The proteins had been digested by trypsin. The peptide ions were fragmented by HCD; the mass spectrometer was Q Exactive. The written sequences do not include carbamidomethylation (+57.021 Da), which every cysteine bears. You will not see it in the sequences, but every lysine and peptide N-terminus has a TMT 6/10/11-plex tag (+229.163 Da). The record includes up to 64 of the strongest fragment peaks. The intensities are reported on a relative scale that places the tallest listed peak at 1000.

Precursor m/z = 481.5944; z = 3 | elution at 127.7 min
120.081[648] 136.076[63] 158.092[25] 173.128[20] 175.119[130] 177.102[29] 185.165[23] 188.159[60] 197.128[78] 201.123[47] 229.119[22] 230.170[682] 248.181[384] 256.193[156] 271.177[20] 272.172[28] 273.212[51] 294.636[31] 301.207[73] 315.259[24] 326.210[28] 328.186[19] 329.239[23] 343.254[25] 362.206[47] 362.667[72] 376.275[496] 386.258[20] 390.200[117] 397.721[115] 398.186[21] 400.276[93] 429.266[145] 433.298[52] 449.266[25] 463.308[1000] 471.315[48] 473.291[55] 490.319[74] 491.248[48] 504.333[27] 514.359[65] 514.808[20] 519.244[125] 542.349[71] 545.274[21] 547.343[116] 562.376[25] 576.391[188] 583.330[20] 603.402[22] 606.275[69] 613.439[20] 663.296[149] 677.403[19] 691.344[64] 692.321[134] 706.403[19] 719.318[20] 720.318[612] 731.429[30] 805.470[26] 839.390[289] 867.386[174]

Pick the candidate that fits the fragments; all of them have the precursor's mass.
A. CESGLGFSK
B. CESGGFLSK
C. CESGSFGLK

Which one? B, CESGGFLSK. Matched ions (b and y): 6 for A, 9 for B and 5 for C.

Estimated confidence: 99%
Fragment matches: 463.308 y2, 230.170 whole tag, 120.081 F immonium, 720.318 b5, 376.275 y1, 839.390 a6, 576.391 y3, 867.386 b6, 663.296 b4, 692.321 a5, 519.244 b2, 390.200 b1, 606.275 b3, 491.248 a2, 362.206 a1, 201.123 int(LS), 173.128 int(LS-CO)